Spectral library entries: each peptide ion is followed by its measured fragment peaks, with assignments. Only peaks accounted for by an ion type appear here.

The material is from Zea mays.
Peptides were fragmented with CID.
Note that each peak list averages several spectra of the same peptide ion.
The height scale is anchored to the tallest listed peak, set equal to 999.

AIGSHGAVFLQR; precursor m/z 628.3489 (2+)
286.146 <36>[y2-NH3] 303.171 <43>[y2] 339.135 <30>[internal GSHG] 416.255 <62>[y3] 438.239 <137>[a5]
448.222 <69>[b5-H2O] 464.254 <297>[y8++] 466.234 <124>[b5] 507.768 <108>[y9++] 523.255 <80>[b6]
536.279 <450>[y10++] 563.320 <199>[y4] 592.820 <173>[y11++] 594.290 <86>[b7] 619.335 <129>[prec-H2O++]
662.388 <204>[y5] 693.358 <119>[b8] 733.423 <247>[y6] 790.445 <999>[y7] 840.426 <64>[b9]
927.501 <261>[y8] 953.514 <40>[b10] 1014.537 <66>[y9] 1071.555 <289>[y10] 1081.563 <27>[b11]
Confidence: secure, 99%

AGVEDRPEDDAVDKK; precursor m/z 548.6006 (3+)
244.123 <30>[internal DK] 275.204 <24>[y2] 560.332 <68>[y5] 586.791 <44>[y10++] 644.302 <334>[y11++]
708.825 <999>[y12++] 758.357 <140>[y13++] 758.858 <224>[y13++ iso1] 786.870 <321>[y14++] 790.388 <56>[y7]
1016.471 <95>[y9]
Confidence: secure, 99%

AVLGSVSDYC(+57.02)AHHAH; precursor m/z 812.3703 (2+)
270.175 <134>[internal VLG] 341.215 <176>[b4] 364.172 <164>[y3] 448.181 <145>[y7++] 501.223 <480>[y4]
509.301 <243>[b6-H2O] 572.260 <452>[y5] 598.740 <307>[y10++] 642.254 <163>[y11++] 661.757 <368>[y12-H2O++]
670.764 <576>[y12++] 699.307 <231>[b13++] 727.305 <675>[y13++] 727.810 <999>[y13++ iso1] 729.357 <112>[b8]
732.287 <376>[y6] 803.346 <345>[prec-H2O++] 803.859 <603>[prec-NH3++] 892.423 <160>[b9] 895.355 <318>[y7]
896.344 <202>[y7 iso1] 1010.377 <916>[y8] 1097.407 <993>[y9] 1196.486 <339>[y10] 1260.531 <114>[b12]
1340.533 <374>[y12]
Confidence: secure, 99%

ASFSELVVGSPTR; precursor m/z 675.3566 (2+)
346.136 <48>[internal FSE-H2O] 364.148 <44>[internal FSE] 373.213 <90>[y3] 375.158 <75>[b4-H2O] 393.172 <48>[b4]
460.245 <130>[y4] 504.201 <136>[b5-H2O] 517.264 <718>[y5] 522.215 <115>[b5] 607.300 <68>[a6]
616.332 <999>[y6] 617.286 <123>[b6-H2O] 635.294 <286>[b6] 706.370 <42>[a7] 715.401 <817>[y7]
716.351 <81>[b7-H2O] 734.362 <242>[b7] 828.484 <497>[y8] 833.431 <102>[b8] 957.526 <248>[y9]
1044.558 <283>[y10] 1191.630 <47>[y11]
Confidence: secure, 99%

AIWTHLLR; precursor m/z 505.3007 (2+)
239.111 <28>[internal TH] 269.671 <69>[y4++] 384.255 <48>[y3-NH3] 401.282 <143>[y3] 404.718 <65>[y6-NH3++]
413.229 <110>[y6++] 425.182 <55>[internal WTH] 538.336 <346>[y4] 622.361 <53>[y5-NH3] 639.385 <886>[y5]
694.384 <37>[a6] 722.399 <30>[b6] 807.450 <117>[y6-H2O] 808.439 <67>[y6-NH3] 825.463 <999>[y6]
Confidence: secure, 99%

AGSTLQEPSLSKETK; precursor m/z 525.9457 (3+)
216.097 <152>[b3] 230.115 <124>[internal QE-CO] 248.161 <210>[y2] 258.108 <194>[internal QE] 385.211 <111>[internal PSLS]
445.254 <594>[y8++] 505.297 <114>[y4] 509.768 <309>[y9++] 519.942 <999>[prec-H2O+++] 540.272 <135>[b6-H2O]
558.287 <80>[b6] 564.798 <216>[y10-H2O++] 565.294 <322>[y10-NH3++] 592.331 <267>[y5] 630.346 <502>[y11++]
669.322 <99>[b7-H2O] 680.870 <289>[y12++] 705.409 <150>[y6] 715.878 <83>[y13-NH3++] 724.386 <420>[y13++]
752.895 <574>[y14++] 792.445 <286>[y7] 889.498 <604>[y8] 1018.549 <97>[y9] 1129.586 <69>[y10-NH3]
Confidence: secure, 99%